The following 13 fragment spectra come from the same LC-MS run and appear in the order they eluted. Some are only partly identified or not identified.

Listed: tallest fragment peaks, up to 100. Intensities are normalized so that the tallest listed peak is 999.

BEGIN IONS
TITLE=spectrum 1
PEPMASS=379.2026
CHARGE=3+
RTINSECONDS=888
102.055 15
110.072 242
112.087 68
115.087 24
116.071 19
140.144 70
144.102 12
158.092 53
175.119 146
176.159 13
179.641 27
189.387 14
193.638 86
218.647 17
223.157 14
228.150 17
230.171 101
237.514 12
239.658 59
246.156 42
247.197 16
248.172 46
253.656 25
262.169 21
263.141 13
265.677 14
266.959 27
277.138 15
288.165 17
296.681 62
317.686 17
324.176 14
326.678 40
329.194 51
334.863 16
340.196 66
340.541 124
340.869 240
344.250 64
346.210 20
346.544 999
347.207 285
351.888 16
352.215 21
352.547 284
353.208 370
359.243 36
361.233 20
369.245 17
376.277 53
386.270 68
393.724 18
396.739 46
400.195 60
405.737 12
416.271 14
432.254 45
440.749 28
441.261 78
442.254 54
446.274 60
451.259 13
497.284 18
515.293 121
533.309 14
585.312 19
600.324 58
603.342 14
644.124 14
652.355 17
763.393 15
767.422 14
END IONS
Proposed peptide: [+229.1629]-RHS[+79.9663]SLAR, almost certain, 99%
Matched peaks: 110.072 (H immonium); 112.087 (R-NH3 immonium); 158.092 (y1-NH3+); 175.119 (y1+); 193.638 (b1++); 230.171 (tag ion); 246.156 (y2+); 253.656 (b2-NH3++); 262.169 (b2++); 296.681 (b3-H3PO4++); 326.678 (y6-H3PO4++); 340.196 (b4-H3PO4++); 346.544 (parent-H3PO4+++); 359.243 (y3+); 386.270 (b1+); 396.739 (b5-H3PO4++); 432.254 (b6-H3PO4++); 446.274 (y4+); 515.293 (y5-H3PO4+); 652.355 (y6-H3PO4+)

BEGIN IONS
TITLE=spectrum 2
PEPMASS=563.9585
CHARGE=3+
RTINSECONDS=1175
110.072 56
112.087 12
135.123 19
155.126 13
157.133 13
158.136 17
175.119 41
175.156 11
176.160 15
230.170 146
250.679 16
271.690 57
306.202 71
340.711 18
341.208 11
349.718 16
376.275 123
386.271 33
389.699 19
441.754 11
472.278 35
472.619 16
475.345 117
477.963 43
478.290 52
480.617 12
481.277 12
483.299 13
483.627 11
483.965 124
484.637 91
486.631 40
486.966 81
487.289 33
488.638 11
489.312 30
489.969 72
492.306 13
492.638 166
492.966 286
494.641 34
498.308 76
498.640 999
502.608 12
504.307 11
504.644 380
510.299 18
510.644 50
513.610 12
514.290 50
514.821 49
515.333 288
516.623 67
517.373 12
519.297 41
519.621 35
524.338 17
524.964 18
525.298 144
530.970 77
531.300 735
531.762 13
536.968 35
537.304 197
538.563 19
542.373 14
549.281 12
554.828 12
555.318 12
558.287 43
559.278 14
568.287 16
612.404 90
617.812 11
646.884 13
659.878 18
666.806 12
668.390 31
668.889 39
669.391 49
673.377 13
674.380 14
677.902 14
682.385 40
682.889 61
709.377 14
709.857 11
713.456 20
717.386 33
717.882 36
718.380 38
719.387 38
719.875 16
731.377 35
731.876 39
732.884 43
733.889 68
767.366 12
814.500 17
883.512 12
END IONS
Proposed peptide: [+229.1629]-RRS[+79.9663]S[+79.9663]TTHVK[+229.1629], highly likely, 95%
Matched peaks: 110.072 (H immonium); 112.087 (R-NH3 immonium); 230.170 (tag ion); 271.690 (b2++); 306.202 (b3-H3PO4++); 376.275 (y1+); 386.271 (b1+); 389.699 (b4-H3PO4++); 475.345 (y2+); 531.300 (parent-H3PO4+++); 542.373 (b2+); 558.287 (parent-NH3+++); 559.278 (b7-H3PO4++); 612.404 (y3+); 709.377 (b3+); 713.456 (y4+); 814.500 (y5+)

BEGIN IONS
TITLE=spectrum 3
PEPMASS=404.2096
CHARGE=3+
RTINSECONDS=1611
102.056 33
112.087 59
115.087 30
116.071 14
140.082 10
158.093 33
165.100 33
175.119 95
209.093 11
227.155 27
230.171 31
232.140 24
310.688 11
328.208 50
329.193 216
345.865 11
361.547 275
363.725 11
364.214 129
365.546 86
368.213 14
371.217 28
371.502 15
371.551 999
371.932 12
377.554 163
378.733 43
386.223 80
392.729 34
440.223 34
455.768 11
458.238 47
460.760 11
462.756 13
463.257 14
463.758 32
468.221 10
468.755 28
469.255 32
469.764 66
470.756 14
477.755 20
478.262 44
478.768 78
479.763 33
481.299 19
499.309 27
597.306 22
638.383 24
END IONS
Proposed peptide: [+229.1629]-SS[+79.9663]LREPGR, about even, 60%; or [+229.1629]-S[+79.9663]SLREPGR, less likely, 35%
These differ only in where the modification sits.
Matched peaks, assuming the first: 102.056 (E immonium); 112.087 (R-NH3 immonium); 158.093 (y1-NH3+); 165.100 (y3++); 175.119 (y1+); 230.171 (tag ion); 232.140 (y2+); 328.208 (b4-H3PO4++); 329.193 (y3+); 364.214 (y6++); 371.551 (parent-H3PO4+++); 386.223 (b2-H3PO4+); 392.729 (b5-H3PO4++); 440.223 (y4-H2O+); 458.238 (y4+); 469.764 (b7-H3PO4++); 499.309 (b3-H3PO4+); 597.306 (y5-NH3+)

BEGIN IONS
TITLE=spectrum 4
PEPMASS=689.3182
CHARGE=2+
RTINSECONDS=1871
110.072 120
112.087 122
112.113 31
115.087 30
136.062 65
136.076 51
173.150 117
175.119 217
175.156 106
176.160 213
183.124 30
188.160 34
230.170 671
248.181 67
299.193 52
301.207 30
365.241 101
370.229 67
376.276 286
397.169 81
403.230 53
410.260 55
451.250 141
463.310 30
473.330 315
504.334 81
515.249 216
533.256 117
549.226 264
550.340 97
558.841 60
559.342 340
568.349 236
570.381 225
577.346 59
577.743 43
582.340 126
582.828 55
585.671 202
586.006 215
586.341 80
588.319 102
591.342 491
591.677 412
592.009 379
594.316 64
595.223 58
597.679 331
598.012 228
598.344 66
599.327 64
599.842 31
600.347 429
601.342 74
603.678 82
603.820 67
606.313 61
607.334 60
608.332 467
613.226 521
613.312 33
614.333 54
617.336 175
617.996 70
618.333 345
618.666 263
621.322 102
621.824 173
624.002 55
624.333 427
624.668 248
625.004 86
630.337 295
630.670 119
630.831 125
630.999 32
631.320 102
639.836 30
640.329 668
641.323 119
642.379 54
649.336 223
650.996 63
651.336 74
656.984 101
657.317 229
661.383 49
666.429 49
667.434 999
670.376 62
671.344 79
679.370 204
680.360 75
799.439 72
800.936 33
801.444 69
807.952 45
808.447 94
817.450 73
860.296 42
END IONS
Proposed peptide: [+229.1629]-S[+79.9663]M[+15.9949]S[+79.9663]PPPK[+229.1629], almost certain, 99%
Matched peaks: 230.170 (tag ion); 376.276 (y1+); 397.169 (b1+); 473.330 (y2+); 570.381 (y3+); 613.226 (b3-H3PO4+); 640.329 (parent-H3PO4++); 657.317 (parent-CH4SO++); 667.434 (y4+)

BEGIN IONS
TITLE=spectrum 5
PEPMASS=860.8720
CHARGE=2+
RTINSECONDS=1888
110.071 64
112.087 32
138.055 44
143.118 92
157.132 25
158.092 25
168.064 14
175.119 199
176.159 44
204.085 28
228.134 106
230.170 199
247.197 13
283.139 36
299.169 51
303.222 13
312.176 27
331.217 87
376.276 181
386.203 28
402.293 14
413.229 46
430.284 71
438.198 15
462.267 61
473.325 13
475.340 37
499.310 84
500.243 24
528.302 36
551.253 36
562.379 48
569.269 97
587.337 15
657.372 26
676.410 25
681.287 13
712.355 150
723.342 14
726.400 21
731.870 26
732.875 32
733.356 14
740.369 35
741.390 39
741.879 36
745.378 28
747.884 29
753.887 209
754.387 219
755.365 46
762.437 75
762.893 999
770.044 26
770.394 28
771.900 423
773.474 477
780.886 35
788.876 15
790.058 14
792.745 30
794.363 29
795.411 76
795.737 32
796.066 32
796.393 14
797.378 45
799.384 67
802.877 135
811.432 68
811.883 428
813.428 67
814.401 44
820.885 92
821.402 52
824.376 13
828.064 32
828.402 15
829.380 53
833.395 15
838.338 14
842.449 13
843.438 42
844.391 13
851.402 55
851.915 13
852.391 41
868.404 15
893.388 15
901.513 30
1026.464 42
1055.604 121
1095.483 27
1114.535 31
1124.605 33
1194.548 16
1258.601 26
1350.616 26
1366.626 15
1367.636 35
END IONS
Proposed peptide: [+229.1629]-TVS[+79.9663]SAS[+79.9663]SPAMTHR, highly likely, 90%; or [+229.1629]-TVS[+79.9663]SASS[+79.9663]PAMTHR, less likely, 5%
These differ only in where the modification sits.
Matched peaks, assuming the first: 110.071 (H immonium); 112.087 (R-NH3 immonium); 158.092 (y1-NH3+); 175.119 (y1+); 230.170 (tag ion); 303.222 (a1+); 312.176 (y2+); 331.217 (b1+); 402.293 (a2+); 413.229 (y3+); 430.284 (b2+); 499.310 (b3-H3PO4+); 657.372 (b5-H3PO4+); 712.355 (y6+); 755.365 (b5+); 799.384 (y7+); 811.883 (parent-H3PO4++); 824.376 (b6-H3PO4+); 868.404 (y8-H3PO4+); 1026.464 (y10-H3PO4+)

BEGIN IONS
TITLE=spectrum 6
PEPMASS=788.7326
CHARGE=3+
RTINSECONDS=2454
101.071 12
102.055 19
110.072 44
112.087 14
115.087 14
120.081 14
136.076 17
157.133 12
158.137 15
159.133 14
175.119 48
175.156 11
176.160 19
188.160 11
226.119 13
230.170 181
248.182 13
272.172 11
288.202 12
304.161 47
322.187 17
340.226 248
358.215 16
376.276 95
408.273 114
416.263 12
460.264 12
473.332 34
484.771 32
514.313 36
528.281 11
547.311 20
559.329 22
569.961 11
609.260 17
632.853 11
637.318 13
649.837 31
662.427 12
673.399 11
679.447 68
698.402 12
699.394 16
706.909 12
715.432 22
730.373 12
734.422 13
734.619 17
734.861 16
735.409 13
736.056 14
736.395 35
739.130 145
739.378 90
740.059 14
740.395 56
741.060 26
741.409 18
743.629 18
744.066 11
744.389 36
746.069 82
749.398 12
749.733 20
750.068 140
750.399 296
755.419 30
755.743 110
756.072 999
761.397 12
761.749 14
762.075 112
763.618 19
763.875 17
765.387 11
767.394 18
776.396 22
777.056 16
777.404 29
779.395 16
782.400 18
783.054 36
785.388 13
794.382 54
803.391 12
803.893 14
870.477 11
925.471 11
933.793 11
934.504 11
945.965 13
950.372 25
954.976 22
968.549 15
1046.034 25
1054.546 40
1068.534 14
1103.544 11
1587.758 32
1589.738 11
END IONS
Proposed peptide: [+229.1629]-SLERPSS[+79.9663]SASMAGDFRK[+229.1629], about even, 45%; or [+229.1629]-SLERPS[+79.9663]SSASMAGDFRK[+229.1629], about even, 40%
These differ only in where the modification sits.
Matched peaks, assuming the first: 102.055 (E immonium); 112.087 (R-NH3 immonium); 120.081 (F immonium); 230.170 (tag ion); 340.226 (y3++); 358.215 (b4++); 376.276 (y1+); 484.771 (b7-H3PO4++); 528.281 (b8-H3PO4++); 559.329 (b3+); 649.837 (y10++); 662.427 (y3-NH3+); 679.447 (y3+); 698.402 (b4-NH3+); 715.432 (b4+); 756.072 (parent-H3PO4+++); 776.396 (y13-H3PO4++); 783.054 (parent-NH3+++); 794.382 (b14-H3PO4++); 945.965 (b16-H3PO4++); 968.549 (b7-H3PO4+); 1587.758 (b14-H3PO4+)

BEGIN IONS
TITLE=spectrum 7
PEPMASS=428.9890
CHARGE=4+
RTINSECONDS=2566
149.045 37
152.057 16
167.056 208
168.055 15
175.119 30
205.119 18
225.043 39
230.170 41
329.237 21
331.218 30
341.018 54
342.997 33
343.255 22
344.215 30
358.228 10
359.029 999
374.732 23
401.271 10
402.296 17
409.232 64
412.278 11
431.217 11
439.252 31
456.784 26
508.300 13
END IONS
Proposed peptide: [+229.1629]-TVPST[+79.9663]PTLVVPHR, about even, 55%; or [+229.1629]-TVPS[+79.9663]TPTLVVPHR, less likely, 25%; or [+229.1629]-TVPSTPT[+79.9663]LVVPHR, less likely, 10%
These differ only in where the modification sits.
Matched peaks, assuming the first: 175.119 (y1+); 205.119 (y3++); 230.170 (tag ion); 331.218 (b1+); 402.296 (a2+); 409.232 (y3+); 412.278 (b2-H2O+); 508.300 (y4+)

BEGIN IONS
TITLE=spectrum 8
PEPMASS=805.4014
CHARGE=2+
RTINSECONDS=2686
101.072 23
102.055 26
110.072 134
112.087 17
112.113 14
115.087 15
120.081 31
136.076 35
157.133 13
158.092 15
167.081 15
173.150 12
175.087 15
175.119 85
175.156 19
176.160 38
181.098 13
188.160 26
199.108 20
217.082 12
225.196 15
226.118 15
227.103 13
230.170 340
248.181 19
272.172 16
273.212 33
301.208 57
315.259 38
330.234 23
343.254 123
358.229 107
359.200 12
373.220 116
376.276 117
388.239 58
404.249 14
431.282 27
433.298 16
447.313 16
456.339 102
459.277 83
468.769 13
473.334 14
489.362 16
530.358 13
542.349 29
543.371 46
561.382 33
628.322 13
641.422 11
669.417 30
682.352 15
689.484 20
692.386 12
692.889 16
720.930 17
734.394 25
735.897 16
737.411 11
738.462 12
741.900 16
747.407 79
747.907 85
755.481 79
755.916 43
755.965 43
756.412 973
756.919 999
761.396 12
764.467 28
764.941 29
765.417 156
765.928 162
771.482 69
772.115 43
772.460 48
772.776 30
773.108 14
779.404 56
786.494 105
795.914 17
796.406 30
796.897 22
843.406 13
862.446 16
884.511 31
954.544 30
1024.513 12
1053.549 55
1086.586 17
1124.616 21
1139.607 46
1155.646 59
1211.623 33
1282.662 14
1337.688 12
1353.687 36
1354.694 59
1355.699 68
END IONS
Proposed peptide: [+229.1629]-ASAPISQWS[+79.9663]PTR, almost certain, 98%
Matched peaks: 101.072 (Q immonium); 112.087 (R-NH3 immonium); 158.092 (y1-NH3+); 175.119 (y1+); 230.170 (tag ion); 273.212 (a1+); 301.208 (b1+); 373.220 (y3+); 388.239 (b2+); 431.282 (a3+); 459.277 (b3+); 628.322 (y5-H3PO4+); 641.422 (a5+); 669.417 (b5+); 756.412 (parent-H3PO4++); 756.919 (parent-H3PO4++ 13C); 843.406 (y7-H3PO4+); 884.511 (b7+); 1053.549 (b8-NH3+); 1139.607 (b9-H3PO4+); 1211.623 (y11-H3PO4+)

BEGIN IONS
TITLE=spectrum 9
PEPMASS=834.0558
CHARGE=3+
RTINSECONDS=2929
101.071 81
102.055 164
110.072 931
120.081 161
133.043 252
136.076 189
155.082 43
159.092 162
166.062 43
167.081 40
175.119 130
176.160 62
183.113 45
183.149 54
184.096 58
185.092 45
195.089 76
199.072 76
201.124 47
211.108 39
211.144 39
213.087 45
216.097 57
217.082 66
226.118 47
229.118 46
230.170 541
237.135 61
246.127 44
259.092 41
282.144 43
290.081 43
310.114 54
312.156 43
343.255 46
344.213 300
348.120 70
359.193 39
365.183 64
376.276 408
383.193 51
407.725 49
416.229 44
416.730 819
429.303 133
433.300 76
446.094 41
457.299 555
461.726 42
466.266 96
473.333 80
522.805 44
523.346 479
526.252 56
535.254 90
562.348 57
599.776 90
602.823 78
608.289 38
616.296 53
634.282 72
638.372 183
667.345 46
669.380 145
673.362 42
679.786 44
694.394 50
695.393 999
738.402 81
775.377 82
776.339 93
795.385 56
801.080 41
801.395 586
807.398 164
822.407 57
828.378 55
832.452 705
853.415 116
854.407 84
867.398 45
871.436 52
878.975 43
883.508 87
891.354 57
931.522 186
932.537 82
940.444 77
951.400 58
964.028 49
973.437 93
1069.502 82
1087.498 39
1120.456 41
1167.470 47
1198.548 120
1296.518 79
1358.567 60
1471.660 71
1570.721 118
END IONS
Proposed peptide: [+229.1629]-NLPDS[+79.9663]DSEEC[+57.0215]LVHGDFK[+229.1629], highly likely, 85%; or [+229.1629]-NLPDSDS[+79.9663]EEC[+57.0215]LVHGDFK[+229.1629], less likely, 15%
These differ only in where the modification sits.
Matched peaks, assuming the first: 102.055 (E immonium); 110.072 (H immonium); 120.081 (F immonium); 133.043 (C(cam) immonium); 183.149 (int. LP-CO); 185.092 (int. PD-CO); 195.089 (int. HG); 199.072 (int. SE-H2O); 211.144 (int. LP); 213.087 (int. PD); 217.082 (int. SE); 230.170 (tag ion); 237.135 (int. VH); 259.092 (int. EE); 290.081 (int. EC[+57.0215]); 310.114 (int. HGD); 344.213 (b1+); 376.276 (y1+); 407.725 (y5-H2O++); 416.730 (y5++); 429.303 (a2+); 457.299 (b2+); 466.266 (y6++); 522.805 (y7++); 523.346 (y2+); 602.823 (y8++); 638.372 (y3+); 667.345 (y9++); 669.380 (b4+); 695.393 (y4+); 738.402 (b5-H3PO4+); 775.377 (y11++); 801.395 (parent-H3PO4+++); 828.378 (parent-NH3+++); 832.452 (y5+); 853.415 (b6-H3PO4+); 854.407 (b13-H3PO4++); 867.398 (y13-H3PO4++); 931.522 (y6+); 951.400 (b6+); 973.437 (y15-H3PO4++); 1069.502 (b8-H3PO4+); 1167.470 (b8+); 1198.548 (b9-H3PO4+); 1296.518 (b9+); 1358.567 (b10-H3PO4+); 1471.660 (b11-H3PO4+); 1570.721 (b12-H3PO4+)

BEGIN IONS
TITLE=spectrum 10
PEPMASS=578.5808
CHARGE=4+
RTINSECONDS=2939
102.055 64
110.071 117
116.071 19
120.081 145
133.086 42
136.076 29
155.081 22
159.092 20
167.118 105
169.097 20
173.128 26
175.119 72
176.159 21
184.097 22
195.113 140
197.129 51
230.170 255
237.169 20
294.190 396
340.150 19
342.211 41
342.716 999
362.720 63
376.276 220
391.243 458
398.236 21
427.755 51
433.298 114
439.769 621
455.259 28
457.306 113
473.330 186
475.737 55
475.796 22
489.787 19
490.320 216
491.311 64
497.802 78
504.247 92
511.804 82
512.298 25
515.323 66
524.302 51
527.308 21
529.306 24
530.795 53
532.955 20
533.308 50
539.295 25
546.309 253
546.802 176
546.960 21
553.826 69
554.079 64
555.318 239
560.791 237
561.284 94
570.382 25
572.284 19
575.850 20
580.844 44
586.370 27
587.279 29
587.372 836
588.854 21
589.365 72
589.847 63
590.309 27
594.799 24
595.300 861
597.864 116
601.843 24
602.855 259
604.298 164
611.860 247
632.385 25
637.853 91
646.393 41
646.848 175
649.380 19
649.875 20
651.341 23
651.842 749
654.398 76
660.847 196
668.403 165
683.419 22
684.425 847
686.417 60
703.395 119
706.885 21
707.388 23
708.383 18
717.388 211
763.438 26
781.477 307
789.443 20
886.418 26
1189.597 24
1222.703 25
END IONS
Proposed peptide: [+229.1629]-ARPTS[+79.9663]AGGLSLLPPPPGGK[+229.1629], more likely than not, 75%; or [+229.1629]-ARPT[+79.9663]SAGGLSLLPPPPGGK[+229.1629], less likely, 20%
These differ only in where the modification sits.
Matched peaks, assuming the first: 155.081 (int. PG); 167.118 (int. PP-CO); 195.113 (int. PP); 230.170 (tag ion); 294.190 (y4++); 342.716 (y5++); 362.720 (b5-H3PO4++); 376.276 (y1+); 391.243 (y6++); 398.236 (b6-H3PO4++); 433.298 (y2+); 439.769 (y7++); 455.259 (b8-H3PO4++); 457.306 (b2+); 475.737 (b7++); 490.320 (y3+); 504.247 (b8++); 511.804 (b9-H3PO4++); 555.318 (b10-H3PO4++); 560.791 (b9++); 587.372 (y4+); 595.300 (b10-H2O++); 611.860 (b11-H3PO4++); 651.842 (b11-H2O++); 660.847 (b11++); 668.403 (b12-H3PO4++); 684.425 (y5+); 708.383 (b12-H2O++); 717.388 (b12++); 781.477 (y6+); 1189.597 (b10-H2O+); 1222.703 (b11-H3PO4+)

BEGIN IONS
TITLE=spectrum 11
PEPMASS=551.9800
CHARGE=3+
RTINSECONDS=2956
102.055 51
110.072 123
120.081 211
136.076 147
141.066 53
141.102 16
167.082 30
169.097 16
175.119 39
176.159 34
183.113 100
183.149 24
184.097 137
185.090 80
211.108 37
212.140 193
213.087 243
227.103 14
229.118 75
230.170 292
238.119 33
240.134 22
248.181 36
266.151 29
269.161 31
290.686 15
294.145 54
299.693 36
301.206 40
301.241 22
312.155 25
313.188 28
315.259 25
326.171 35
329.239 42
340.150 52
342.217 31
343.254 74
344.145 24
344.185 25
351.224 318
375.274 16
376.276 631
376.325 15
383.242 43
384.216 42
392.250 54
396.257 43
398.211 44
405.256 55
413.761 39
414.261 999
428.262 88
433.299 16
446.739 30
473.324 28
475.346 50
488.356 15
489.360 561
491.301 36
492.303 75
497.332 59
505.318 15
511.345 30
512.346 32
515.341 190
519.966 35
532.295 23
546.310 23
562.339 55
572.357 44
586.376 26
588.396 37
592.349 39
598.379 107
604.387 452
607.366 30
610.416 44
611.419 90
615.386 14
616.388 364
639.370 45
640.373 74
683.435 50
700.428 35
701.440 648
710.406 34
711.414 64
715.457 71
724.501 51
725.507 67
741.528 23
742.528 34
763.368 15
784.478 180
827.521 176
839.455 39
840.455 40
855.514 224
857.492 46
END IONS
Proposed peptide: [+229.1629]-LATTVS[+79.9663]APDLK[+229.1629], almost certain, 99%
Matched peaks: 141.102 (int. AP-CO); 169.097 (int. AP); 185.090 (int. PD-CO); 213.087 (int. PD); 229.118 (int. DL); 230.170 (tag ion); 315.259 (a1+); 326.171 (int. PDL); 342.217 (y4-H2O++); 343.254 (b1+); 351.224 (y4++); 376.276 (y1+); 489.360 (y2+); 497.332 (b3-H2O+); 515.341 (b3+); 546.310 (parent-NH3+++); 586.376 (y3-H2O+); 588.396 (a4+); 598.379 (b4-H2O+); 604.387 (y3+); 616.388 (b4+); 683.435 (y4-H2O+); 701.440 (y4+); 715.457 (b5+); 784.478 (b6-H3PO4+); 855.514 (b7-H3PO4+)

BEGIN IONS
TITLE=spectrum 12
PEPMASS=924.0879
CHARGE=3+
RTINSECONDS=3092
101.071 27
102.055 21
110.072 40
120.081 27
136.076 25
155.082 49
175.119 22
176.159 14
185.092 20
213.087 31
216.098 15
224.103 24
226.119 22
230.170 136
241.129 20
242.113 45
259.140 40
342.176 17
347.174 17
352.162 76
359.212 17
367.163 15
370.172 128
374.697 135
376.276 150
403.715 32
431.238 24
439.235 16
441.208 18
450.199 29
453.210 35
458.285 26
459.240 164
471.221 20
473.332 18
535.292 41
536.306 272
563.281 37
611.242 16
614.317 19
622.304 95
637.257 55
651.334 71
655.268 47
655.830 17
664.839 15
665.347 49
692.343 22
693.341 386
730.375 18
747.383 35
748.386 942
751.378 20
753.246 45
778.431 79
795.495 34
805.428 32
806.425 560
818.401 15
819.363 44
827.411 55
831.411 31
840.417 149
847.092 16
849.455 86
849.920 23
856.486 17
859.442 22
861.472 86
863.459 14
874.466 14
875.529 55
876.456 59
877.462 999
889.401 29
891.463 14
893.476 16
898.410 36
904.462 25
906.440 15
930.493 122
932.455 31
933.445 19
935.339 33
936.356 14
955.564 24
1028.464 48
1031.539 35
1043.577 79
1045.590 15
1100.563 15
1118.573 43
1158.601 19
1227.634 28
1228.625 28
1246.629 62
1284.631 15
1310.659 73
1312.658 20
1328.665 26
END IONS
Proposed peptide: [+229.1629]-GGDYALAPGSQTS[+79.9663]DLS[+79.9663]LPDC[+57.0215]K[+229.1629], more likely than not, 70%; or [+229.1629]-GGDYALAPGSQT[+79.9663]SDLS[+79.9663]LPDC[+57.0215]K[+229.1629], less likely, 30%
These differ only in where the modification sits.
Matched peaks, assuming the first: 101.071 (Q immonium); 136.076 (Y immonium); 155.082 (int. PG); 185.092 (int. PD-CO); 213.087 (int. PD); 216.098 (int. SQ); 224.103 (int. PGS-H2O); 226.119 (int. APG); 230.170 (tag ion); 242.113 (int. PGS); 370.172 (int. PGSQ); 374.697 (y4++); 376.276 (y1+); 431.238 (y5++); 459.240 (b3+); 471.221 (int. PGSQT); 536.306 (y2+); 622.304 (b4+); 651.334 (y3+); 665.347 (a5+); 693.341 (b5+); 730.375 (y4-H2O+); 748.386 (y4+); 778.431 (a6+); 806.425 (b6+); 861.472 (y5+); 877.462 (b7+); 898.410 (y14-H3PO4++); 930.493 (y6-H3PO4+); 1028.464 (y6+); 1031.539 (b9+); 1043.577 (y7-H3PO4+); 1100.563 (b10-H2O+); 1118.573 (b10+); 1158.601 (y8-H3PO4+); 1228.625 (b11-H2O+); 1246.629 (b11+)

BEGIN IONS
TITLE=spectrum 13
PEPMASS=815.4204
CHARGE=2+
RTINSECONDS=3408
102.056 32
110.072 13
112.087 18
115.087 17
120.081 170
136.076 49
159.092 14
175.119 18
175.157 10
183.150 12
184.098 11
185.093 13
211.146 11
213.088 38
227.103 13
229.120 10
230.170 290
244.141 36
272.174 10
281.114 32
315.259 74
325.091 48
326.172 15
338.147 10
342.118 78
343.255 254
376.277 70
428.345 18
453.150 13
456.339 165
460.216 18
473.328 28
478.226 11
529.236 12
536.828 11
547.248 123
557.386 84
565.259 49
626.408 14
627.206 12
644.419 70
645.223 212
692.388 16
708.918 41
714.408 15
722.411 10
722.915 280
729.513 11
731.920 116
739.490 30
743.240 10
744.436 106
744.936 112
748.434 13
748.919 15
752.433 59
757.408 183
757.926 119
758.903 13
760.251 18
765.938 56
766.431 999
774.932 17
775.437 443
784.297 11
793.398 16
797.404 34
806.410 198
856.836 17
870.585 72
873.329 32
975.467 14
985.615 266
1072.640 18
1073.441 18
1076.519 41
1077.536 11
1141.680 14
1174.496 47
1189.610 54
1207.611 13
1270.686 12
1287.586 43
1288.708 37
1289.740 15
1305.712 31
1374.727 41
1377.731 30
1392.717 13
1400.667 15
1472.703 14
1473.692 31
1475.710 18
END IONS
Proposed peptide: [+229.1629]-LLTSILDSSERS[+79.9663], almost certain, 99%
Matched peaks: 102.056 (E immonium); 112.087 (R-NH3 immonium); 229.120 (int. LD); 230.170 (tag ion); 244.141 (y2-H3PO4+); 315.259 (a1+); 325.091 (y2-NH3+); 342.118 (y2+); 343.255 (b1+); 428.345 (a2+); 453.150 (y3-H2O+); 456.339 (b2+); 460.216 (y4-H3PO4+); 547.248 (y5-H3PO4+); 557.386 (b3+); 626.408 (b4-H2O+); 627.206 (y5-H2O+); 644.419 (b4+); 645.223 (y5+); 714.408 (b11-NH3++); 722.915 (b11++); 739.490 (b5-H2O+); 760.251 (y6+); 766.431 (parent-H3PO4++); 806.410 (parent-H2O++); 870.585 (b6+); 873.329 (y7+); 975.467 (y9-H3PO4+); 985.615 (b7+); 1072.640 (b8+); 1073.441 (y9+); 1076.519 (y10-H3PO4+); 1141.680 (b9-H2O+); 1174.496 (y10+); 1189.610 (y11-H3PO4+); 1287.586 (y11+); 1288.708 (b10+)

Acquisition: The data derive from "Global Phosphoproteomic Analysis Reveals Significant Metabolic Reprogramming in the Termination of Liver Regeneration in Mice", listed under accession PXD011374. The sample derives from Mus musculus. Sample conditions: material: liver; extract: phosphopeptides (IMAC enrichment). The proteins had been digested by trypsin. Instrument: Q Exactive Plus; fragmentation: HCD.